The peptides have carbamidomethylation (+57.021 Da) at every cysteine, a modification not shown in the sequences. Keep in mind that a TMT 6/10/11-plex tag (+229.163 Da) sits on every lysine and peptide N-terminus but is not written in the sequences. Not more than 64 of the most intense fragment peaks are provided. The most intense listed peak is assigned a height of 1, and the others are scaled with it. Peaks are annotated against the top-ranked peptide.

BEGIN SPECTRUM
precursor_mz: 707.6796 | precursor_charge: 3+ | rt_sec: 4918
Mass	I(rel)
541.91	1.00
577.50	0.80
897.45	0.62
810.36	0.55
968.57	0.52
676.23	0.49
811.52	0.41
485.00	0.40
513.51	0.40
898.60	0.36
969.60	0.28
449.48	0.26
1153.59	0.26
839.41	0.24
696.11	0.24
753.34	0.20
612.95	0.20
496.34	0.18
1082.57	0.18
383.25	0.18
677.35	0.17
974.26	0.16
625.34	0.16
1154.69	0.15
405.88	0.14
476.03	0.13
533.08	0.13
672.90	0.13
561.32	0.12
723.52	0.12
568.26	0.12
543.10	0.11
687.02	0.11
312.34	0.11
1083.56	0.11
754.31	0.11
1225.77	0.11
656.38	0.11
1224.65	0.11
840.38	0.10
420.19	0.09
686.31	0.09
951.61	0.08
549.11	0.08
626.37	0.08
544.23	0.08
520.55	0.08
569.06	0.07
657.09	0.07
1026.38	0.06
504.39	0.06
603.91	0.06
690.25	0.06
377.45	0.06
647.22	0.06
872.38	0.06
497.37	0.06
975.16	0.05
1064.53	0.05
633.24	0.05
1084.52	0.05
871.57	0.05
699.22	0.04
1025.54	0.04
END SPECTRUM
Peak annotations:
  383.25 y3+ +AHR
  496.34 y4+ +L
  625.34 y5+ +E
  753.34 y7+ +GA
  377.45 y7++
  810.36 y8+ +G
  405.88 y8++
  897.45 y9+ +S
  449.48 y9++
  968.57 y10+ +A
  485.00 y10++
  520.55 y11++ +A
  549.11 y12++ +G
  723.52 y15++ +YEG
  561.32 b3+ +SML
  839.41 b5+ +DY
  1025.54 b7+ +EG
  1082.57 b8+ +G
  541.91 b8++
  1224.65 b10+ +AA
  612.95 b10++
  656.38 b11++ +S
  974.26 b18++
  1064.53 b8-H2O+
  603.91 b10-H2O++
  647.22 b11-H2O++
  420.19 a2+ or b5++
  568.26 b9-H2O++ or y13-H2O++
  577.50 y13++ or b9++
  676.23 b4+ or b12-H2O++
  1153.59 y13+ or b9+
  497.37 y4+ 13C
  626.37 y5+ 13C
  754.31 y7+ 13C
  840.38 b5+ 13C
  898.60 y9+ 13C
  969.60 y10+ 13C
  1083.56 b8+ 13C
Best hit: SMLDYEGGAASGGAELAHR
ID confidence: 99%
Other contenders: none found
Monoisotopic mass: 2120.0160 Da

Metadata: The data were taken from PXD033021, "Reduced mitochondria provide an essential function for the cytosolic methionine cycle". The sample was taken from Paratrimastix pyriformis. Conditions of this sample: material: cells; tmt channels: differential centrifugation subcellular fractions (LOPIT). Cleavage enzyme: trypsin. Fragmentation by CID; spectra measured on Orbitrap Fusion. Fragments were measured at unit resolution, so match them within 0.5 m/z.